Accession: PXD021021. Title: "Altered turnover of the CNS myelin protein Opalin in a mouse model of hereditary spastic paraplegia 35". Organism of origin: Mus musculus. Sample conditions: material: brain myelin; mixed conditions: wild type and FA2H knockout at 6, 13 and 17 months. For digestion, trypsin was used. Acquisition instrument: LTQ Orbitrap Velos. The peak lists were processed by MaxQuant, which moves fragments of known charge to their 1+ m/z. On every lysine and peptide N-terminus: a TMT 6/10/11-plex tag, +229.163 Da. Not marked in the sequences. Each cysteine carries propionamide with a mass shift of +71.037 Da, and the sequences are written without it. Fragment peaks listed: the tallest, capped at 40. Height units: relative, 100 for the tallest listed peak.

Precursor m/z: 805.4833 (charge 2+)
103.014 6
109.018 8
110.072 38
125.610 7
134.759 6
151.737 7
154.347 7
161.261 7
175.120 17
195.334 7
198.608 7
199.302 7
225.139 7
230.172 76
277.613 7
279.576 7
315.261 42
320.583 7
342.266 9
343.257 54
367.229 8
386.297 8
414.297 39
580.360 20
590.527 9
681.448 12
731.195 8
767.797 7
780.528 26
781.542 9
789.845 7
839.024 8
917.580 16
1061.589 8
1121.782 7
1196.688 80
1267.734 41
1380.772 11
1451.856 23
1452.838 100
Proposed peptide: IAPAVVHIELYR (prob. 0.99)
Modified residues: only the fixed ones | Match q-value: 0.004 | Protein's organism: Mus musculus
Labelled peaks:
| m/z | ion |
|---|---|
| 110.072 | imm H |
| 175.120 | y1 |
| 230.172 | tag ion |
| 315.261 | a1 |
| 343.257 | b1 |
| 386.297 | a2 |
| 414.297 | b2 |
| 580.360 | b9(2+) |
| 681.448 | b5 |
| 780.528 | b6 |
| 917.580 | b7 |
| 1196.688 | y10 |
| 1267.734 | y11 |